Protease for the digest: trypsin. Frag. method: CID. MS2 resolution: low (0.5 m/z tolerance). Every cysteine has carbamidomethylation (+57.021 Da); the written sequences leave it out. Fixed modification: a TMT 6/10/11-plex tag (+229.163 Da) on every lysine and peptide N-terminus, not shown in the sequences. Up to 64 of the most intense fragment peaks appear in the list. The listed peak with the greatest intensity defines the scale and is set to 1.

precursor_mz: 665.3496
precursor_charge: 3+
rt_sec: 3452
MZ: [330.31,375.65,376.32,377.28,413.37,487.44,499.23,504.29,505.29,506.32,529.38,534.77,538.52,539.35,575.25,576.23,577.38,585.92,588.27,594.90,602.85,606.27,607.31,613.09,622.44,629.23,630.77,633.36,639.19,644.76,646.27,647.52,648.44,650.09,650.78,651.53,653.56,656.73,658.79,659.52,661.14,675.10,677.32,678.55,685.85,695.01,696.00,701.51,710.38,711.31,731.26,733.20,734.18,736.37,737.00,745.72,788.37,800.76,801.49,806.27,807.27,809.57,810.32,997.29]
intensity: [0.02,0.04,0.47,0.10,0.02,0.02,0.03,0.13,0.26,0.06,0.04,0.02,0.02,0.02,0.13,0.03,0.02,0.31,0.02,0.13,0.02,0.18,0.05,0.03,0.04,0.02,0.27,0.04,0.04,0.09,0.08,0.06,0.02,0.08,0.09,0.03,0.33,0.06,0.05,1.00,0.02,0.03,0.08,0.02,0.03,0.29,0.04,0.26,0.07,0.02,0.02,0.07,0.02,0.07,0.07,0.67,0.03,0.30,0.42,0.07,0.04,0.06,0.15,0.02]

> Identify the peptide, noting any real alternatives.
SAEESPSGTLEATEK [almost certain, 99%]

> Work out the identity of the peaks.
{"376.32": "y1+", "377.28": "y1+ 13C", "499.23": "b3-H2O+", "505.29": "y2+", "506.32": "y2+ 13C", "585.92": "b10-H2O++", "588.27": "y3-H2O+", "594.90": "b10++", "606.27": "y3+", "607.31": "y3+ 13C", "646.27": "b4+", "650.78": "b11-H2O++ or b11-NH3++", "677.32": "y4+", "695.01": "b12++", "745.72": "b13++", "788.37": "y5-H2O+", "800.76": "b14-H2O++", "810.32": "b14++"}

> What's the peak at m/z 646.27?
m/z 646.27: b4+, the first 4 residues (SAEE), charge 1+.

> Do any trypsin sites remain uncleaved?
None.

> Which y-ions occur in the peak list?
y1, y2, y3 and y4.

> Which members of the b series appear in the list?
b4, b10, b12, b13 and b14.